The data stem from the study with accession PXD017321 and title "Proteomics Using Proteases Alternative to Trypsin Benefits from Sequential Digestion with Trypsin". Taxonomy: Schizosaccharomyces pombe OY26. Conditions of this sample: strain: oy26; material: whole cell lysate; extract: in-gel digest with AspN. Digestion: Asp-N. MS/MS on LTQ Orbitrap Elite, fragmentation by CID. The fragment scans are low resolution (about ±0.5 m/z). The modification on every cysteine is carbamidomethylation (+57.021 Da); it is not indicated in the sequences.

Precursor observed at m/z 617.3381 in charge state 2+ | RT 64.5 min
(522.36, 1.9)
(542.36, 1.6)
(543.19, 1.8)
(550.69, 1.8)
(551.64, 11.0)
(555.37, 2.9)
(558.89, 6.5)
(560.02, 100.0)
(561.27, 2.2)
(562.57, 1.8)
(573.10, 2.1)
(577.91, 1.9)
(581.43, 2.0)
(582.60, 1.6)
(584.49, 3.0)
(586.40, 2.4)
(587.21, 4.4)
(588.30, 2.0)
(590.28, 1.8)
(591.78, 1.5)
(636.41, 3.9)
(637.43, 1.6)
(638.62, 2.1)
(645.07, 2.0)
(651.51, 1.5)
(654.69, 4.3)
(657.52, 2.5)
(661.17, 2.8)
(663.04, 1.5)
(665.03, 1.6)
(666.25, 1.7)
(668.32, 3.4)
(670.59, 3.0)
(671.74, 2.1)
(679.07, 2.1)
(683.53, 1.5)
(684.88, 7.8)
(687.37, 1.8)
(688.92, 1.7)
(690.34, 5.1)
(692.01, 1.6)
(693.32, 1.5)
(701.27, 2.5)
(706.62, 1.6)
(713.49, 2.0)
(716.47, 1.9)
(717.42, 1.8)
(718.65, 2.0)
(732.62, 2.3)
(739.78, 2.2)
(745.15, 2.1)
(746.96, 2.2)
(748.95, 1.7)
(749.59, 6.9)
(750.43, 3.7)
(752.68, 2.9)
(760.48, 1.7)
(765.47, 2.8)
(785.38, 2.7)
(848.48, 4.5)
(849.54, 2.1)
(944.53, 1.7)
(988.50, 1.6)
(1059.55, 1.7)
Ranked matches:
1. DNRVINYLAR | 99%
Calculated mass: 1232.6626 Da
Precursor mass error: -0.7 ppm
Intensity explained: 50%
Cleavages seen: 4 of 9
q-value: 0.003
Source protein: Endoplasmic reticulum chaperone BiP (bip1, P36604)
Protein positions: 264-273
Stretches of unproven order: N2-R3, N6-R10
Peak assignments:
(522.36, 1.9) [n/a]
(542.36, 1.6) [n/a]
(543.19, 1.8) [n/a]
(550.69, 1.8) [n/a]
(551.64, 11.0) [y9-NH3(2+)]
(555.37, 2.9) [n/a]
(558.89, 6.5) [n/a]
(560.02, 100.0) [y9(2+)]
(561.27, 2.2) [n/a]
(562.57, 1.8) [n/a]
(573.10, 2.1) [n/a]
(577.91, 1.9) [n/a]
(581.43, 2.0) [n/a]
(582.60, 1.6) [n/a]
(584.49, 3.0) [n/a]
(586.40, 2.4) [n/a]
(587.21, 4.4) [n/a]
(588.30, 2.0) [n/a]
(590.28, 1.8) [n/a]
(591.78, 1.5) [n/a]
(636.41, 3.9) [y5]
(637.43, 1.6) [y5 iso1]
(638.62, 2.1) [n/a]
(645.07, 2.0) [n/a]
(651.51, 1.5) [n/a]
(654.69, 4.3) [n/a]
(657.52, 2.5) [n/a]
(661.17, 2.8) [n/a]
(663.04, 1.5) [n/a]
(665.03, 1.6) [n/a]
(666.25, 1.7) [n/a]
(668.32, 3.4) [n/a]
(670.59, 3.0) [n/a]
(671.74, 2.1) [n/a]
(679.07, 2.1) [n/a]
(683.53, 1.5) [n/a]
(684.88, 7.8) [n/a]
(687.37, 1.8) [n/a]
(688.92, 1.7) [n/a]
(690.34, 5.1) [n/a]
(692.01, 1.6) [n/a]
(693.32, 1.5) [n/a]
(701.27, 2.5) [n/a]
(706.62, 1.6) [n/a]
(713.49, 2.0) [n/a]
(716.47, 1.9) [n/a]
(717.42, 1.8) [n/a]
(718.65, 2.0) [n/a]
(732.62, 2.3) [n/a]
(739.78, 2.2) [n/a]
(745.15, 2.1) [n/a]
(746.96, 2.2) [n/a]
(748.95, 1.7) [n/a]
(749.59, 6.9) [y6]
(750.43, 3.7) [y6 iso1]
(752.68, 2.9) [n/a]
(760.48, 1.7) [n/a]
(765.47, 2.8) [n/a]
(785.38, 2.7) [n/a]
(848.48, 4.5) [y7]
(849.54, 2.1) [y7 iso1]
(944.53, 1.7) [n/a]
(988.50, 1.6) [n/a]
(1059.55, 1.7) [n/a]